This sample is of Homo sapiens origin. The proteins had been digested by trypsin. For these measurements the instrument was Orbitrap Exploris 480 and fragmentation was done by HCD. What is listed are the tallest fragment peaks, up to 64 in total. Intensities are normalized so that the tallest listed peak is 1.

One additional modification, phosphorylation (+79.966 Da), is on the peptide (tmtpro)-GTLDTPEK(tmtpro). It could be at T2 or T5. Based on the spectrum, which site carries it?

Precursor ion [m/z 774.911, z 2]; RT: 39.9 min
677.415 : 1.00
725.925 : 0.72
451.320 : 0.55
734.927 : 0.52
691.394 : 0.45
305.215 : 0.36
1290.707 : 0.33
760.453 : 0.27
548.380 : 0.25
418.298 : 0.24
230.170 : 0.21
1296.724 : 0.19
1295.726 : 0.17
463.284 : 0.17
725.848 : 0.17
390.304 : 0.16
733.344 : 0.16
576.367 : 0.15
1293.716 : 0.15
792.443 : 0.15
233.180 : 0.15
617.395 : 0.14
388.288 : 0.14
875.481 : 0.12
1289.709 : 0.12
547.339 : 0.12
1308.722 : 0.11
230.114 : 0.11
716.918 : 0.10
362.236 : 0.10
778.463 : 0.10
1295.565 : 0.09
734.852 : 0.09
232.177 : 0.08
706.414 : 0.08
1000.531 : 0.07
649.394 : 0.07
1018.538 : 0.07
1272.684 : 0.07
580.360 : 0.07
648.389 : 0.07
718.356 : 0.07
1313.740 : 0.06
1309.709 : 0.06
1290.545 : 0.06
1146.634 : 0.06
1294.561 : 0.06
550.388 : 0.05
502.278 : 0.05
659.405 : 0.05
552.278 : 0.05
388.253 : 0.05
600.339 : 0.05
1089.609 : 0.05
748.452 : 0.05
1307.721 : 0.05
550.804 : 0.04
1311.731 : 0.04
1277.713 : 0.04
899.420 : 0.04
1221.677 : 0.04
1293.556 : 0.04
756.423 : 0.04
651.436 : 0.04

The ion evidence from b_2 at 463.284, b_3 at 576.367 and b_4 at 691.394 matches a modified T5 and not a modification on T2. (tmtpro)-GTLDT(ph)PEK(tmtpro), modified at T5.

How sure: 0.99
Matched peaks: [(305.215, "tag ion"), (362.236, "b_1"), (451.320, "y_1"), (463.284, "b_2"), (576.367, "b_3"), (580.360, "y_2"), (659.405, "y_3-18"), (677.415, "y_3"), (691.394, "b_4"), (725.925, "parent-98(2+)"), (760.453, "y_4-98"), (875.481, "y_5-98"), (1000.531, "b_7-98"), (1089.609, "y_7-98")]